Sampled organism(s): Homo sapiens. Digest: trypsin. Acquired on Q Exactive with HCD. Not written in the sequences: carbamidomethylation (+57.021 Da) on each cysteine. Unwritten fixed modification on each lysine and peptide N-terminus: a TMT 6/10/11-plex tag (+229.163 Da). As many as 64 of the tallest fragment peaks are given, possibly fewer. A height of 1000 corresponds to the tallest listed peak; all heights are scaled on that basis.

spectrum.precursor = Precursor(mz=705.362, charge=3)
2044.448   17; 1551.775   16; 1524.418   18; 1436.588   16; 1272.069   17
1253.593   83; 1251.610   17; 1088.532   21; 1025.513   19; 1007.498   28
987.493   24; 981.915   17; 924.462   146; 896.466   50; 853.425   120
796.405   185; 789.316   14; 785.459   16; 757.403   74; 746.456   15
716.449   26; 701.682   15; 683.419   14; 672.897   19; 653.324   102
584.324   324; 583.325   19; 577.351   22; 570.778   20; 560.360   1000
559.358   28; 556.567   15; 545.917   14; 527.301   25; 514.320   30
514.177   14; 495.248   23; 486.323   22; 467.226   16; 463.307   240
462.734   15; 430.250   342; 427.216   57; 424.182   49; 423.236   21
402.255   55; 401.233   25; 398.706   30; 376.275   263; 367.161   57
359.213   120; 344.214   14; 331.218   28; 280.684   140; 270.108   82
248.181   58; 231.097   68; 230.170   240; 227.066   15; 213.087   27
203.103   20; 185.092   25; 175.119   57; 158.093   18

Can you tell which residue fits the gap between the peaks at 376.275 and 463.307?
Here the gap is 87.032, a match for serine (S) with its residue mass of 87.032.

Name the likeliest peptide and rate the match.
EAPGPN[Deamidated]GATEEDGVPSK
Conf.: 0.98
Alternatives: n/a

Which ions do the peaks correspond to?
[(185.092, "int PS"), (203.103, "int TE-CO"), (213.087, "int PN[Deamidated]"), (230.170, "whole tag"), (231.097, "int TE"), (270.108, "int GPN[Deamidated]"), (280.684, "y3^2+"), (331.218, "a1"), (359.213, "b1"), (367.161, "int PGPN[Deamidated]"), (376.275, "y1"), (402.255, "a2"), (424.182, "int PGPN[Deamidated]G"), (430.250, "b2"), (463.307, "y2"), (527.301, "b3"), (560.360, "y3"), (584.324, "b4"), (716.449, "y5"), (796.405, "b6"), (853.425, "b7"), (896.466, "a8"), (924.462, "b8"), (1007.498, "b9-H2O"), (1025.513, "b9")]

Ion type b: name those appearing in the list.
b1, b2, b3, b4, b6, b7, b8 and b9.